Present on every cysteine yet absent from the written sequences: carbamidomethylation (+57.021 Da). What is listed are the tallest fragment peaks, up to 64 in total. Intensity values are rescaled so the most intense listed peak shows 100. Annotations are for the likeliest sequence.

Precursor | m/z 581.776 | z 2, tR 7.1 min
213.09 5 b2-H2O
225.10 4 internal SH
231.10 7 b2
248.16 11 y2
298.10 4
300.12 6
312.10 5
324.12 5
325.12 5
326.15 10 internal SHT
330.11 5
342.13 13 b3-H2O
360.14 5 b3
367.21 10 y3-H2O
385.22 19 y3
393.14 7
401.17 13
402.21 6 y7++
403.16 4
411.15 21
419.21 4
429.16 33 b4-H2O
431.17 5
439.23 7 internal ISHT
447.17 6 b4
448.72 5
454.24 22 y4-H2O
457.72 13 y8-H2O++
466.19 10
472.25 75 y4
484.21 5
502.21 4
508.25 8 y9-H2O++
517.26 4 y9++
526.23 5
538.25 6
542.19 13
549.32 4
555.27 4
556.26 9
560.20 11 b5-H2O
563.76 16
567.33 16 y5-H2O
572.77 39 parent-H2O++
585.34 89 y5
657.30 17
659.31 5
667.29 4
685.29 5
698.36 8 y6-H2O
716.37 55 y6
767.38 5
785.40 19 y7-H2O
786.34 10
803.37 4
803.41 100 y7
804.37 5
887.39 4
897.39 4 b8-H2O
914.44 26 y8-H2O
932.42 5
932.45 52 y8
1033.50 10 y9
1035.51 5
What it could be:
- ETESMISHTK | 99%
Modifications: none | Calculated monoisotopic mass: 1161.5336 Da | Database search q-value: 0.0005 | Observed mass: 1161.537 Da | Residues whose order the peaks leave open: T9-K10

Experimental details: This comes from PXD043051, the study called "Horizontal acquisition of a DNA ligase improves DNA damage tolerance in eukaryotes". The sample originates from Adineta vaga. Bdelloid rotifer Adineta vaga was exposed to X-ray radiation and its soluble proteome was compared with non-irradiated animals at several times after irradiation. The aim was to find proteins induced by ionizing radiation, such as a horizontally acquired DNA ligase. Sample conditions: material: whole animal soluble protein extract. Digestion enzyme: trypsin. For these measurements the instrument was timsTOF Pro.